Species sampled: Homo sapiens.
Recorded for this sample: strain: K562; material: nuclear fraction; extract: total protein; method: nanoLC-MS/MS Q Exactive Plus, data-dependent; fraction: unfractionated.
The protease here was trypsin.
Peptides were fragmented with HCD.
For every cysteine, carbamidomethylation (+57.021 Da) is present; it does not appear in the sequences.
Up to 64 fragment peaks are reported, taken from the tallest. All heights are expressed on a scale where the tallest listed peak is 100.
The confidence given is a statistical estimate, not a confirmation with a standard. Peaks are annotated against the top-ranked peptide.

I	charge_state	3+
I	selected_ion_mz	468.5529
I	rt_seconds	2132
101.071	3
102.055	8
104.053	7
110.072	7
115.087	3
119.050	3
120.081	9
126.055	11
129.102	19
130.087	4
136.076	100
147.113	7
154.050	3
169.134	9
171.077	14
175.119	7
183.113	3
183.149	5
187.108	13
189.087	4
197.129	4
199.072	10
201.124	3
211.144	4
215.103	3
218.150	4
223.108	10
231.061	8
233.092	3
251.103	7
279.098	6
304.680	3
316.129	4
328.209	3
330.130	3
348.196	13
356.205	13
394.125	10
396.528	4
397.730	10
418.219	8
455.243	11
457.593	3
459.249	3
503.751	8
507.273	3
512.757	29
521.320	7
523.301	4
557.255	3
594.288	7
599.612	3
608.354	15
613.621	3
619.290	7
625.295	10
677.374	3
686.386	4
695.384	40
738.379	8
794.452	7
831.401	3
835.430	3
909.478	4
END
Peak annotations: a1 at 102.055; imm. F at 120.081; y1-H2O at 129.102; y1-NH3 at 130.087; imm. Y at 136.076; y1 at 147.113; int. VS at 187.108; a2 at 189.087; b2-H2O at 199.072; y2-NH3 at 201.124; int. DV at 215.103; y2 at 218.150; int. SY-CO at 223.108; int. DD at 231.061; int. SY-H2O at 233.092; int. SY at 251.103; int. YD at 279.098; y5 2+ at 304.680; int. DDV at 330.130; y6 2+ at 348.196; int. YDD at 394.125; y10 3+ at 396.528; y7 2+ at 397.730; y8 2+ at 455.243; y9-H2O 2+ at 503.751; y9 2+ at 512.757; y4 at 521.320; y10 2+ at 594.288; y5 at 608.354; y6-H2O at 677.374; y6 at 695.384; y7 at 794.452; y8 at 909.478
Peptide: ESYDDVSSFRAK
Confidence: 0.99
PTMs: none
Chemical formula: C60H90N16O23
Calculated monoisotopic mass: 1402.6365 Da
Backbone bonds with an ion: 9 of 11
Protein: Probable rRNA-processing protein EBP2 (EBNA1BP2, Q99848)
Location: 263-274
Protein's organism: Homo sapiens